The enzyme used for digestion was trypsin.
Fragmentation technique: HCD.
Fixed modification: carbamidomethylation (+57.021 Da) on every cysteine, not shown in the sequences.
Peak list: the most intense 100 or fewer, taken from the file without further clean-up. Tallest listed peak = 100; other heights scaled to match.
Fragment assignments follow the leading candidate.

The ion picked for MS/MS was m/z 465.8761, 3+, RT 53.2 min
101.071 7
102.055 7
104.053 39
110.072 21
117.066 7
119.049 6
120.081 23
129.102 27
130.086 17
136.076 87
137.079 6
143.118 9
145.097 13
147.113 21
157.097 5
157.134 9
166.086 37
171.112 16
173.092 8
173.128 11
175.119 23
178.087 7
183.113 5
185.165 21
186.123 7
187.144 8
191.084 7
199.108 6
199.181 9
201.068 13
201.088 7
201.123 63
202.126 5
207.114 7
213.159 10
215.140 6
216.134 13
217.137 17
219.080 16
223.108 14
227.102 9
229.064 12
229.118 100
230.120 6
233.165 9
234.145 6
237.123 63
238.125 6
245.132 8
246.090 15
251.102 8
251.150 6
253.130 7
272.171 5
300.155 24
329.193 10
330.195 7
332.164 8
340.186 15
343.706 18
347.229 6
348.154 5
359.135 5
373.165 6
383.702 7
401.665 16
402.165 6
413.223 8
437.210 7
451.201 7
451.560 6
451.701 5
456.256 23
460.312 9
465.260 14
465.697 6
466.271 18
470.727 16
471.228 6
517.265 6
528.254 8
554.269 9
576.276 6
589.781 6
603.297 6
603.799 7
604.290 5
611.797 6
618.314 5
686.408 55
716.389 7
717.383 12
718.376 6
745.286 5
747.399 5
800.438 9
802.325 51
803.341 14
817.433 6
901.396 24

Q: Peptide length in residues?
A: A total of 12 residues.

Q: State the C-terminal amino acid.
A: That is arginine (R).

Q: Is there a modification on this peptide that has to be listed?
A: The answer is no.

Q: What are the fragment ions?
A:
imm. M: 104.053
imm. H: 110.072
imm. Y: 136.076
imm. Y isotope: 137.079
y1: 175.119
y3++: 207.114
a2: 223.108
b2: 251.102
internal SML: 332.164
y7++: 401.665
y7++ isotope: 402.165
y3: 413.223
y8++: 451.201
y8++ isotope: 451.701
y4: 528.254
y7: 802.325
y8: 901.396

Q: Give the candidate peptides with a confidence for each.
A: YSMLVGGCDTHR [almost certain]